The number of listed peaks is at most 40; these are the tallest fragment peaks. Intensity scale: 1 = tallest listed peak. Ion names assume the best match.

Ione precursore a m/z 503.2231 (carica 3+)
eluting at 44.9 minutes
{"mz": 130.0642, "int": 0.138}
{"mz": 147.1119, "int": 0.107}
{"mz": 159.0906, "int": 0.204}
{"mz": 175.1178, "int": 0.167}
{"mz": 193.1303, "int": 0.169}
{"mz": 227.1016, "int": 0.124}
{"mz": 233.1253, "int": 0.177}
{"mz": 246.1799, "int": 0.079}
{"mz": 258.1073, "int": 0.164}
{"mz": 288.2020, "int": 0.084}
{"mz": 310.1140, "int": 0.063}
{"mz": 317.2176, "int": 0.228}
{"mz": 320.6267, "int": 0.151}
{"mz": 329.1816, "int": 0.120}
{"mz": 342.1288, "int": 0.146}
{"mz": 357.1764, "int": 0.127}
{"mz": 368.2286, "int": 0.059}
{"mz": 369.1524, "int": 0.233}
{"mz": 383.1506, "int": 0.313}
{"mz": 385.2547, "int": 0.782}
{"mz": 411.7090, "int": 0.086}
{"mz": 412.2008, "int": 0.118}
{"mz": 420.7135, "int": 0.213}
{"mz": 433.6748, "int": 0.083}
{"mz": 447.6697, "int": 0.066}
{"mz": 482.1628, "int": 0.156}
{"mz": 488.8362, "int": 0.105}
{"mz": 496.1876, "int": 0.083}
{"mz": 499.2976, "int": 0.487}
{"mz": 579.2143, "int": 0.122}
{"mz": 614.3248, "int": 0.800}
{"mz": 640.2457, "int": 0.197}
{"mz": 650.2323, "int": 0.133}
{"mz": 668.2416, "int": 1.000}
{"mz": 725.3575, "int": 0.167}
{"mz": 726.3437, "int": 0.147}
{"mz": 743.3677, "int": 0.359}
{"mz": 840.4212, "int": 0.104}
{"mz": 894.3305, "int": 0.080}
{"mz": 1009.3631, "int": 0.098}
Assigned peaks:
  175.1178 y1+
  288.2020 y2+
  385.2547 y3+
  193.1303 y3++
  499.2976 y4+
  614.3248 y5+
  743.3677 y6+
  840.4212 y7+
  420.7135 y7++
  482.1628 b5+
  668.2416 b6+
  383.1506 b7++
  894.3305 b8+
  447.6697 b8++
  1009.3631 b9+
  368.2286 y3-NH3+
  725.3575 y6-H2O+
  726.3437 y6-NH3+
  411.7090 y7-H2O++
  412.2008 y7-NH3++
  650.2323 b6-H2O+
  640.2457 a6+
  227.1016 int. PE
  310.1140 int. DGH
  342.1288 int. PED
  159.0906 W immonium
Top hit: GDGHDWPEDNPLR
Confidence: 0.99
Molecular formula: C64H90N20O23
Calculated monoisotopic mass: 1506.6488 Da
Explained intensity: 77%
Observed mass: 1506.647 Da
Order not shown by the fragments: G1-D5

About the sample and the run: Organisms in this study: Yarrowia lipolytica and Rhodotorula toruloides. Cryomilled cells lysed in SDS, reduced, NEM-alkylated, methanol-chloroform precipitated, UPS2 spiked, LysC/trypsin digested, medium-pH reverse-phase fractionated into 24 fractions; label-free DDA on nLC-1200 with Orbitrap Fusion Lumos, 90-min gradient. Sample conditions: strain: IFO0880; material: cells; method: label-free data-dependent acquisition, Orbitrap Fusion Lumos. Cleaved with trypsin. Fragment ions were generated by HCD.